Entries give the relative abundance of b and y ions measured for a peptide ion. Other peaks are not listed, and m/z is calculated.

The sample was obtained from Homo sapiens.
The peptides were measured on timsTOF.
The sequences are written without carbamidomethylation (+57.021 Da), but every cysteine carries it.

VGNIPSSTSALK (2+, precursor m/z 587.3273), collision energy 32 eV
260.197=207(y2) 271.140=350(b3) 331.234=158(y3) 384.224=220(b4) 418.266=114(y4) 519.314=186(y5) 568.309=112(b6) 606.346=125(y6)
693.378=97(y7) 790.430=1000(y8) 903.515=86(y9) 914.458=58(b10) 1017.557=130(y10) 1074.579=108(y11)

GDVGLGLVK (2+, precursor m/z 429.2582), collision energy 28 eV
246.181=182(y2) 272.124=61(b3) 329.146=115(b4) 359.265=90(y3) 416.287=220(y4) 529.371=203(y5) 586.392=1000(y6) 612.335=94(b7)
685.461=145(y7) 711.404=52(b8) 800.488=55(y8)

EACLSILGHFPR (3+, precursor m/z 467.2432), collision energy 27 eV
272.172=300(y2) 278.653=413(y4^2) 307.164=355(y5^2) 363.706=890(y6^2) 419.240=253(y3) 420.248=413(y7^2) 463.764=1000(y8^2) 520.306=366(y9^2)
556.299=253(y4) 600.321=234(y10^2) 613.305=226(b11^2) 613.320=260(y5) 726.405=234(y6) 839.489=195(y7) 926.521=258(y8) 1039.605=137(y9)

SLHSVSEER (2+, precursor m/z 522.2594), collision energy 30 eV
304.162=178(y2) 338.182=186(b3) 425.214=438(b4) 433.204=95(y3) 520.236=325(y4) 611.315=174(b6) 619.305=406(y5) 706.337=1000(y6)
843.396=435(y7) 869.400=181(b8)

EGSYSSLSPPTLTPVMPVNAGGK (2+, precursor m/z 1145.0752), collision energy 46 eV
724.315=1000(b7) 773.397=680(y8) 811.347=480(b8) 969.519=460(y10) 1070.566=650(y11)

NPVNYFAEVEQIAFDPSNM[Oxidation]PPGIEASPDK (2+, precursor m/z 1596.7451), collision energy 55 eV
359.193=646(y3) 446.225=625(y4) 517.262=615(y5) 935.426=583(b8) 1010.515=677(y10) 1034.494=1000(b9) 1163.537=521(b10) 1271.594=698(y12)
1404.679=844(b12) 1455.678=458(y14)

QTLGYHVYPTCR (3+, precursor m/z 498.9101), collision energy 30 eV
267.129=85(y4^2) 335.150=79(y2) 398.195=157(y6^2) 400.219=133(b4) 436.197=316(y3) 466.724=59(y7^2) 533.250=1000(y4) 548.256=173(y8^2)
563.282=157(b5) 576.766=348(y9^2) 633.308=339(y10^2) 683.832=135(y11^2) 696.313=676(y5) 700.341=97(b6) 795.382=451(y6) 799.410=62(b7)
932.441=68(y7) 1095.504=63(y8) 1152.526=92(y9)